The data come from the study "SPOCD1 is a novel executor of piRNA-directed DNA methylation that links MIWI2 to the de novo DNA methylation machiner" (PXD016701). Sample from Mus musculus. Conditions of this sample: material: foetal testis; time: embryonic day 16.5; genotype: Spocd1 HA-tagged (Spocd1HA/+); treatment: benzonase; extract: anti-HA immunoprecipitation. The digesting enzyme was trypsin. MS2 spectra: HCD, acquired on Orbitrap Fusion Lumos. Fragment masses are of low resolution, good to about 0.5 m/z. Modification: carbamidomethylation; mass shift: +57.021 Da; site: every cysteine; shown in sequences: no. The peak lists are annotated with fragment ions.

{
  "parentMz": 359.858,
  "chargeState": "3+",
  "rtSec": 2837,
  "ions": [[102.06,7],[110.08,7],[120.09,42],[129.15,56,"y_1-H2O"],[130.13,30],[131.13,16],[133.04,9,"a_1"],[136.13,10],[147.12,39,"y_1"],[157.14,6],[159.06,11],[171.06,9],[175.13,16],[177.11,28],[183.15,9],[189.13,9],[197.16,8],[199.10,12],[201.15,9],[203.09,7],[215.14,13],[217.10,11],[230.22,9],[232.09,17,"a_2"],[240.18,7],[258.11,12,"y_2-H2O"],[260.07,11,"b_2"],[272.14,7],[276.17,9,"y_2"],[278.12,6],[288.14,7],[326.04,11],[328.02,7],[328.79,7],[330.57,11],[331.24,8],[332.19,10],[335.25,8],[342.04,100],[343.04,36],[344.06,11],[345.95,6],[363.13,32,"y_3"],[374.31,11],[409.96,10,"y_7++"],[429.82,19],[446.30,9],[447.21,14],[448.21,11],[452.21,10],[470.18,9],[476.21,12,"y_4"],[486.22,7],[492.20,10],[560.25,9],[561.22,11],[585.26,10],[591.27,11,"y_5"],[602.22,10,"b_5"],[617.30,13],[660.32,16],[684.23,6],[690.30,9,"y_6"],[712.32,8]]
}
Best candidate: CVKVDLSEK
Estimated confidence: 0.90
Next best: SSGWSIEALK, 0.05
The evidence is split between these peptides.
Modified residues: only the fixed ones
Formula: C45H80N12O16S
Calculated mass: 1076.5536 Da
Matched intensity: 26%
Neutral mass: 1076.552 Da
Order taken from the database: C1-V2